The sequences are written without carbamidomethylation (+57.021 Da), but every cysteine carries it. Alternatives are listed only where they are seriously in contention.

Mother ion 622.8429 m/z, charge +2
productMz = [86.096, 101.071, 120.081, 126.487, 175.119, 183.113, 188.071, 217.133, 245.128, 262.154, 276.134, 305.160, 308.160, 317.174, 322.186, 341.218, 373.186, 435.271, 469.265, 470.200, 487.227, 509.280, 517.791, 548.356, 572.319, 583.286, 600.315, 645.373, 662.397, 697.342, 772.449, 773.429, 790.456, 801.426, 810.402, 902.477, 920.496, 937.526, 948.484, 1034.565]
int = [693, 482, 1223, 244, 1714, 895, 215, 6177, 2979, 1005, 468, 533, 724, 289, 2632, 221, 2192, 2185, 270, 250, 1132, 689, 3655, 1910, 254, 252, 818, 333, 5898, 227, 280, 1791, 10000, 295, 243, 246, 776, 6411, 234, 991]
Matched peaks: 86.10 = L/I immonium, 101.07 = Q immonium, 120.08 = F immonium, 175.12 = y1, 183.11 = a2, 217.13 = int. PF-CO, 245.13 = int. PF, 276.13 = int. FQ, 305.16 = y2-NH3, 308.16 = b3, 322.19 = y2, 341.22 = int. NLI, 373.19 = int. PFQ, 435.27 = y3, 469.27 = y7 2+, 487.23 = int. PFQN, 509.28 = y8-NH3 2+, 517.79 = y8 2+, 548.36 = y4, 583.29 = b5, 600.32 = int. PFQNL, 645.37 = y5-NH3, 662.40 = y5, 773.43 = y6-NH3, 790.46 = y6, 920.50 = y7-NH3, 937.53 = y7
Proposed peptides:
- [Gln->pyro-Glu]-QVPFQNLIFR	0.99
Formula: C60H89N15O14
Calculated mass: 1243.6713 Da
Error: -0.1 ppm
Explained intensity: 92%
Protein match: Peptide hydrolase (SMACR_01971, A0A8S8ZK20)
Position in protein: 106-115
Observed mass: 1243.671 Da
Residues the ladder does not order: Q1-V2

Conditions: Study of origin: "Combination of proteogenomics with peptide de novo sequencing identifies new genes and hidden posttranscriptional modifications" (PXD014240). Sample from Sordaria macrospora. Experimental condition: strain: R19027 (wild type); genotype: wild type; genome: PRJNA391581; material: mycelium; time: 7 days; medium: BMM liquid medium; method: trypsin digestion, pH 8. Enzyme: trypsin.